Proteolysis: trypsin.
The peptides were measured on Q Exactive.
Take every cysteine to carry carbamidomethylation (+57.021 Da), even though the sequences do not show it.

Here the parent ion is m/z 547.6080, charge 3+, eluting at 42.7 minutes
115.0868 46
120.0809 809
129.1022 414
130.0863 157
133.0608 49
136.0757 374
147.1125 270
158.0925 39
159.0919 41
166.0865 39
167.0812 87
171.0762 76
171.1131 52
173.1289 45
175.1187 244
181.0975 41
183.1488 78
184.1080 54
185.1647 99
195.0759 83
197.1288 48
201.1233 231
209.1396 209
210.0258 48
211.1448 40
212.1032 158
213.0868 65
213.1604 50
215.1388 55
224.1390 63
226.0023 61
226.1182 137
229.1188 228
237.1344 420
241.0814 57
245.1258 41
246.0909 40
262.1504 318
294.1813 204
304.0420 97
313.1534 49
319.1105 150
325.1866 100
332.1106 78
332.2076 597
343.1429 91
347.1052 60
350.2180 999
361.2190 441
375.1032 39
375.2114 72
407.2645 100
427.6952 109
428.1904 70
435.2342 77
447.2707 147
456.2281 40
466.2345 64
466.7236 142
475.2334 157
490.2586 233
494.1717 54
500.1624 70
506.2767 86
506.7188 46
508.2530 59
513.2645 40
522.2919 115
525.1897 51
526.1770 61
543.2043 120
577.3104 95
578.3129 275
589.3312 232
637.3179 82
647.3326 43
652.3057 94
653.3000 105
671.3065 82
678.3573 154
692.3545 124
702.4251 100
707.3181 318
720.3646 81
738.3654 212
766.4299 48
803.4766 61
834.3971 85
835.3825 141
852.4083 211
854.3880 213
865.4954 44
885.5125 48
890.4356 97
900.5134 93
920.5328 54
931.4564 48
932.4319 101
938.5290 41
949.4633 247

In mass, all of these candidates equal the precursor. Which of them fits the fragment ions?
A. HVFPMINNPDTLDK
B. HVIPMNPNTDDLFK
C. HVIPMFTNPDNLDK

(B)
Matched b and y ions stand at 2 for A, 15 for B and 6 for C.

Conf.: near certain, 99%
Annotated peaks:
350.2180  b3+
120.0809  imm(F)
332.2076  b3-H2O+
237.1344  b2+
129.1022  y1-H2O+
578.3129  b5+
147.1125  y1+
949.4633  y8+
201.1233  internal DL-CO
229.1188  internal DL
738.3654  y6+
852.4083  y7+
209.1396  a2+
294.1813  y2+
212.1032  internal NP
475.2334  y8++
130.0863  y1-NH3+
447.2707  b4+
466.7236  y8-NH3++
835.3825  y7-NH3+
692.3545  b6+
543.2043  internal PNTDD
522.2919  y4+
932.4319  y8-NH3+
407.2645  y3+
185.1647  internal VI-CO
343.1429  internal PMN
834.3971  y7-H2O+
637.3179  y5+
183.1488  internal IP-CO
332.1106  internal TDD
224.1390  b4++
184.1080  internal NP-CO
213.1604  internal VI
931.4564  y8-H2O+
211.1448  internal IP
456.2281  internal IPMN
246.0909  internal MN